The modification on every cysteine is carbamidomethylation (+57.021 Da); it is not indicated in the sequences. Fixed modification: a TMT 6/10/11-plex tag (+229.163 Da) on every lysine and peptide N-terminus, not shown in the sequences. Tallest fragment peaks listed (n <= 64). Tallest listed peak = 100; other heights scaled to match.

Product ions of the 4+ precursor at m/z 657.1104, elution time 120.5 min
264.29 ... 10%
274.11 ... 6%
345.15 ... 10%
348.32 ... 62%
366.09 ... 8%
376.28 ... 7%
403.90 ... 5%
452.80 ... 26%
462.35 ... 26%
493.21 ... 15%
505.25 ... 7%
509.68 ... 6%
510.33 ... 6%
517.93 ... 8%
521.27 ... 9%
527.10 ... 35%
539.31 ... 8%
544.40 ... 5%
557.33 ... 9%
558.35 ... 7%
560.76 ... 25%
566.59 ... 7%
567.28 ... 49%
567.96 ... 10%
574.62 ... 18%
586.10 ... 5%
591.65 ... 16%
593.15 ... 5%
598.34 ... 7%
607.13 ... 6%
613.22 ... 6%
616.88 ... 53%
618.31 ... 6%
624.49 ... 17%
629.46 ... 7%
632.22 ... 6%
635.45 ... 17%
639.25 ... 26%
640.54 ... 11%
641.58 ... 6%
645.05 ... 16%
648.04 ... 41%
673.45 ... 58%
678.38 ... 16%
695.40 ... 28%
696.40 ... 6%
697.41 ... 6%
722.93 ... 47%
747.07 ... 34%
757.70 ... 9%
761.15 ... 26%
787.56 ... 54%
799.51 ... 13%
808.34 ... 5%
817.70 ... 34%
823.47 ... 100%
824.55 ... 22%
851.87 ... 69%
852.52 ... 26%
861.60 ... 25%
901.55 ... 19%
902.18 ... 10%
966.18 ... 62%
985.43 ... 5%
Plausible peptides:
1) DSKDNDVLVEEVEPAPVRR [99%]
Calculated monoisotopic mass: 2624.4175 Da
Precursor error: -1.9 ppm
Intensity explained: 56%
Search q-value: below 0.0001
Order not shown by the fragments: S2-D4, N5-D6, P16-R19
Identified fragments: 264.29 is y(4)(2+); 345.15 is b(1); 348.32 is y(6)(2+); 452.80 is b(4)(2+); 462.35 is y(8)(2+); 517.93 is y(9)-18(2+); 527.10 is y(9)(2+) or y(4); 567.28 is b(6)(2+); 591.65 is y(10)(2+); 598.34 is y(5); 616.88 is b(7)(2+); 673.45 is b(8)(2+); 678.38 is y(6)-17; 695.40 is y(6); 696.40 is y(6) M+1; 697.41 is y(12)(2+); 722.93 is b(9)(2+); 747.07 is y(13)(2+); 787.56 is b(10)(2+); 851.87 is b(11)(2+); 861.60 is y(15)(2+); 901.55 is b(12)(2+); 966.18 is b(13)(2+)

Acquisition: Organism(s): Rattus norvegicus. Sample details: strain: Han Wistar (RjHan:WI); time: 12 weeks on diet; diet: CDAA and CSAA animals mixed in one TMT plex. Digestion of the proteins employed trypsin. Acquired on Orbitrap Fusion Lumos with CID. The fragment scans are low resolution (about ±0.5 m/z).